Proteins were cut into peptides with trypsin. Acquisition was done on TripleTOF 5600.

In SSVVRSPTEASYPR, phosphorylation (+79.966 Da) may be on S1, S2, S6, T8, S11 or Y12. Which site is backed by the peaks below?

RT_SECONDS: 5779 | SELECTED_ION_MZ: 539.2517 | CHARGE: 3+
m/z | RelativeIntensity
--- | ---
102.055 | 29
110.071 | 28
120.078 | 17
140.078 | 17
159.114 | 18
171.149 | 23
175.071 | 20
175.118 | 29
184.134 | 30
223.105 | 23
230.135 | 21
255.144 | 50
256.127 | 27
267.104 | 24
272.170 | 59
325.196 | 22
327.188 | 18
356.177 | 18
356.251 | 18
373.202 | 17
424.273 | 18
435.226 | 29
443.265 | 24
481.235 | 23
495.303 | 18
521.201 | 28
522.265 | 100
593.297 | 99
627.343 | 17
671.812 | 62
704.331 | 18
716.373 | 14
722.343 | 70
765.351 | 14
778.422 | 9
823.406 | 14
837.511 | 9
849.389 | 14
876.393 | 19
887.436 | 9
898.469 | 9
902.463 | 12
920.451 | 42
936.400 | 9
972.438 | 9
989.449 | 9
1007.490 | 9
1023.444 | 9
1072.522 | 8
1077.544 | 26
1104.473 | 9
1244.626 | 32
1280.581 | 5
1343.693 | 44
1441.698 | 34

What is seen for y7 at 823.406 and y8 at 920.451 fits S6 and does not fit T8. b2 at 175.071, y11²⁺ at 671.812 and y12 at 1441.698 will fit S6 but will not fit S2. b2 at 175.071, y11²⁺ at 671.812 and y12 at 1441.698 can be matched with the modification on S6, but not with it on S1. It is on S6, making the peptide SSVVRS(ph)PTEASYPR.

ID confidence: confident
Ions assigned:
ion	m/z
immonium E	102.06
b2	175.07
y1	175.12
y2-NH3	255.14
b3-H2O	256.13
y2	272.17
b4	373.20
y4	522.27
y5	593.30
y11²⁺	671.81
y6-H2O	704.33
y6	722.34
y7	823.41
b8-H2O	876.39
y8	920.45
b9	1023.44
y11-H3PO4	1244.63
y12-H3PO4	1343.69
y12	1441.70